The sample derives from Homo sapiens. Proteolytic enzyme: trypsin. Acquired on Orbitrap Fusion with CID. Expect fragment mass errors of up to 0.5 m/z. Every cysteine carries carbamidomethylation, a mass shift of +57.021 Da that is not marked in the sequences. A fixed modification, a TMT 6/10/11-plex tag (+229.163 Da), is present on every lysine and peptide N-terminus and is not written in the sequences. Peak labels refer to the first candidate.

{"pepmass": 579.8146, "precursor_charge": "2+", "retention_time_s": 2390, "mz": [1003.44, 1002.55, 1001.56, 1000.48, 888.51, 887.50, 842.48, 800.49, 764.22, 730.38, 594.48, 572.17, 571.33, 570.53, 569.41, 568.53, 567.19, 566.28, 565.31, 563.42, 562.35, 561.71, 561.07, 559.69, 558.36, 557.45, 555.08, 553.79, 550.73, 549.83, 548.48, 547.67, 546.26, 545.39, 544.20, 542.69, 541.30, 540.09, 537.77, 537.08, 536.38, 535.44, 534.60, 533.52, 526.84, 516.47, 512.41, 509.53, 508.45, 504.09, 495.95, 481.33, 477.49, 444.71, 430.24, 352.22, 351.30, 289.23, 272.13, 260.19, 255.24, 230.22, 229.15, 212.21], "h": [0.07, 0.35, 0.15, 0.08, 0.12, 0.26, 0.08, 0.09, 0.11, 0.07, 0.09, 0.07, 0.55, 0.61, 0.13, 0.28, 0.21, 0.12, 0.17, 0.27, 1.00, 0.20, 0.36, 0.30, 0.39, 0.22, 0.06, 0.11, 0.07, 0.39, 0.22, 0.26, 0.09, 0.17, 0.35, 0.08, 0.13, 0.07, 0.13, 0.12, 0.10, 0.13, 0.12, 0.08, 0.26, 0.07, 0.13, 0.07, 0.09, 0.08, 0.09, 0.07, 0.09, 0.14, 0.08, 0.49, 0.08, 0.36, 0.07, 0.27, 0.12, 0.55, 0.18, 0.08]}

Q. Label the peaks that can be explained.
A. y2 (272.13); y4(2+) (229.15); y5 (594.48); y7 (842.48); b3 (565.31); b6 (887.50); y2-17 (255.24); a1 (289.23); precursor-18(2+) (570.53); b6 isotope (888.51)

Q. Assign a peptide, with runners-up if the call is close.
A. STFHGQPR
Probability: 0.85

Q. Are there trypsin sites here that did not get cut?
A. Count: 0.

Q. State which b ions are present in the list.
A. b3 and b6.